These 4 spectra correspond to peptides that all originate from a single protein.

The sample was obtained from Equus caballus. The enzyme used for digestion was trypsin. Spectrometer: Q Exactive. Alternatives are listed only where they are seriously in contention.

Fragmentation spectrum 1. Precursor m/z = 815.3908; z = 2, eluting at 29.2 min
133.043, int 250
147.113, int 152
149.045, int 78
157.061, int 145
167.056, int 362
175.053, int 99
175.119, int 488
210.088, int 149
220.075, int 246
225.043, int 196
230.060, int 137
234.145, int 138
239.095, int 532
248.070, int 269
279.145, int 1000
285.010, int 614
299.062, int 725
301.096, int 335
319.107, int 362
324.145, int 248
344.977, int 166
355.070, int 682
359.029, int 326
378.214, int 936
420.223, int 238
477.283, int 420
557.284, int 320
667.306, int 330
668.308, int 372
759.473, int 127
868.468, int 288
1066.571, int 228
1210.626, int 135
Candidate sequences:
1. C(+57.02)SATGSPTPTIHWSK (99%)
Peaks accounted for: 147.11 (y1), 234.15 (y2), 420.22 (y3), 557.28 (y4), 868.47 (y7), 1066.57 (y9), 1210.63 (y11), 248.07 (b2), 319.11 (b3), 230.06 (b2-H2O), 301.10 (b3-H2O), 133.04 (a1), 220.08 (a2)

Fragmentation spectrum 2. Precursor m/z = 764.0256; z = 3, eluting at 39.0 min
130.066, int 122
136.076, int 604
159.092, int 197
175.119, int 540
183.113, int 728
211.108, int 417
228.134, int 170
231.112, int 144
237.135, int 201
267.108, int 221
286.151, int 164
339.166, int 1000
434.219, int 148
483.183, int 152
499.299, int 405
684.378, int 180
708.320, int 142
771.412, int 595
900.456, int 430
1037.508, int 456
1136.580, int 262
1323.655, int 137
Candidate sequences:
1. (-17.03)-QVQFSEEHWVHESGQPVQR (99%)
Peaks accounted for: 175.12 (y1), 499.30 (y4), 684.38 (y6), 771.41 (y7), 900.46 (y8), 1037.51 (y9), 1136.58 (y10), 211.11 (b2), 339.17 (b3), 286.15 (y2-NH3), 183.11 (a2), 228.13 (internal VQ), 237.14 (internal VH), 267.11 (internal EH), 483.18 (internal SEEH), 159.09 (W immonium)

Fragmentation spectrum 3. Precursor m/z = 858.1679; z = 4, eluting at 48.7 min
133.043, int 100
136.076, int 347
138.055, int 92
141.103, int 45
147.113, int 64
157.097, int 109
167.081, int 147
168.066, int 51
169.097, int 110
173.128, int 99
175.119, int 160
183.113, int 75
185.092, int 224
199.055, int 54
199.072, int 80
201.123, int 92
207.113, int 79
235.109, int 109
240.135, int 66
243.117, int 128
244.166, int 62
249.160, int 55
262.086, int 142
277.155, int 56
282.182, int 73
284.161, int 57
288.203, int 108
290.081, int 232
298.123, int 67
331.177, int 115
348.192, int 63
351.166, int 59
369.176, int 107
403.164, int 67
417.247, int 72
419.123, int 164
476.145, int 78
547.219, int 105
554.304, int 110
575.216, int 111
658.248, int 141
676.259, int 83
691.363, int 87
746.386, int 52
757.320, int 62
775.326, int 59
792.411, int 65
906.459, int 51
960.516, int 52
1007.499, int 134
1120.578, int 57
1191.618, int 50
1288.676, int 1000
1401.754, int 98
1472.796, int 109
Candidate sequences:
1. C(+57.02)EEGVTVTTPSMSGTGSYLALPALTNTHHELR (99%)
Peaks accounted for: 175.12 (y1), 288.20 (y2), 417.25 (y3), 554.30 (y4), 691.36 (y5), 792.41 (y6), 906.46 (y7), 1007.50 (y8), 1120.58 (y9), 1191.62 (y10), 1288.68 (y11), 1401.75 (y12), 1472.80 (y13), 290.08 (b2), 419.12 (b3), 476.15 (b4), 575.22 (b5), 676.26 (b6), 775.33 (b7), 658.25 (b6-H2O), 757.32 (b7-H2O), 133.04 (a1), 262.09 (a2), 547.22 (a5), 141.10 (internal PA-CO), 157.10 (internal GV), 167.08 (internal PS-H2O), 169.10 (internal PA), 173.13 (internal VT-CO), 183.11 (internal VT-H2O), 185.09 (internal PS), 201.12 (internal VT), 249.16 (internal YL-CO), 277.16 (internal YL), 282.18 (internal ALP), 348.19 (internal YLA), 403.16 (internal PSMS), 136.08 (Y immonium)

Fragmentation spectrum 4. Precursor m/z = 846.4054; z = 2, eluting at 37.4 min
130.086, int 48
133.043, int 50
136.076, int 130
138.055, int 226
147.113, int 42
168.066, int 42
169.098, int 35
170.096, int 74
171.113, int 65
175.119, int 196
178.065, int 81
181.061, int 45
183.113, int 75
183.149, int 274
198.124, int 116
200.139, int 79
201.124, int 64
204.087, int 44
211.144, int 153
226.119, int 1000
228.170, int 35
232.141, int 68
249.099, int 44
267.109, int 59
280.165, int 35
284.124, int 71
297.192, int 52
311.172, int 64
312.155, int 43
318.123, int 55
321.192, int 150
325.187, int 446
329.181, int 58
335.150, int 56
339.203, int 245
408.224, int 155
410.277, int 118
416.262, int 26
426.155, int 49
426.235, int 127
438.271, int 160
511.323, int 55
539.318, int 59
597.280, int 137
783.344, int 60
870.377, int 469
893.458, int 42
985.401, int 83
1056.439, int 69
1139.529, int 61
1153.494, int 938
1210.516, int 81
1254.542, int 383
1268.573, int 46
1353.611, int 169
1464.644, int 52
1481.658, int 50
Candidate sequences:
1. LPQVTPADSGEYVC(+57.02)R (99%)
Peaks accounted for: 175.12 (y1), 335.15 (y2), 597.28 (y4), 783.34 (y6), 870.38 (y7), 985.40 (y8), 1056.44 (y9), 1153.49 (y10), 1254.54 (y11), 1353.61 (y12), 1481.66 (y13), 211.14 (b2), 339.20 (b3), 438.27 (b4), 539.32 (b5), 318.12 (y2-NH3), 1464.64 (y13-NH3), 321.19 (b3-H2O), 183.15 (a2), 410.28 (a4), 511.32 (a5), 169.10 (internal PA), 183.11 (internal VT-H2O), 198.12 (internal PQ-CO), 201.12 (internal VT), 226.12 (internal PQ), 284.12 (internal PAD), 311.17 (internal QVT-H2O), 325.19 (internal PQV), 329.18 (internal QVT), 426.24 (internal PQVT), 133.04 (C(cam) immonium), 136.08 (Y immonium)

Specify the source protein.
Basement membrane-specific heparan sulfate proteoglycan core protein (HSPG2, F7DMY7).